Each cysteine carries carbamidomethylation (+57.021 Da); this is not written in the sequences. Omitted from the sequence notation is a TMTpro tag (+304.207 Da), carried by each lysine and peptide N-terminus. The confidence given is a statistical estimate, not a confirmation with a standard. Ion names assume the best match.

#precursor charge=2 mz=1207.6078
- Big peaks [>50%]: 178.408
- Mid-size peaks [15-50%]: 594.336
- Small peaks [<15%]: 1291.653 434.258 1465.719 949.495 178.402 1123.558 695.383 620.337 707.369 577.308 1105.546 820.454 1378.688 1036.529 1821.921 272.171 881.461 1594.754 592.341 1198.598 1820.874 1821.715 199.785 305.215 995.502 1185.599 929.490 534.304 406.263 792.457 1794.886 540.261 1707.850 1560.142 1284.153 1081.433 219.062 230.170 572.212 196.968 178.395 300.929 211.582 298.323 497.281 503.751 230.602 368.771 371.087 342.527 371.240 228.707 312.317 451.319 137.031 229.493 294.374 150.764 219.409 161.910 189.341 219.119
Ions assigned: {"272.17": "y2+ +PR", "497.28": "y4+ +PQ", "594.34": "y5+ +P", "695.38": "y6+ +T", "881.46": "y7+ +W", "995.50": "y8+ +N", "1378.69": "y12+", "1465.72": "y13+ +S", "1594.75": "y14+ +E", "1707.85": "y15+ +L", "1794.89": "y16+ +S", "434.26": "b1+ +E", "620.34": "b2+ +W", "707.37": "b3+ +S", "820.45": "b4+ +L", "949.50": "b5+ +E", "1036.53": "b6+ +S", "1123.56": "b7+ +S", "1291.65": "b9+ +PA", "1820.87": "b13+", "577.31": "y5-NH3+", "1105.55": "b7-H2O+", "406.26": "a1+", "592.34": "a2+", "792.46": "a4+", "1198.60": "prec-H2O++", "305.22": "tag ion"}
Ranking:
#1 EWSLESSPAQNWTPPQPR, probability 99%
Modifications: only the fixed ones | Chemical formula: C102[13C]7H161N27[15N]2O33 | Calculated monoisotopic mass: 2413.1987 Da | Mass error: +1.0 ppm | Species: Homo sapiens | Measured neutral mass: 2413.201 Da

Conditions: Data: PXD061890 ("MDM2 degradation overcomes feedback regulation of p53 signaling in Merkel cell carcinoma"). Taxonomy: Homo sapiens. The sample was digested using trypsin. Fragmentation: HCD; instrument: Orbitrap Fusion Lumos.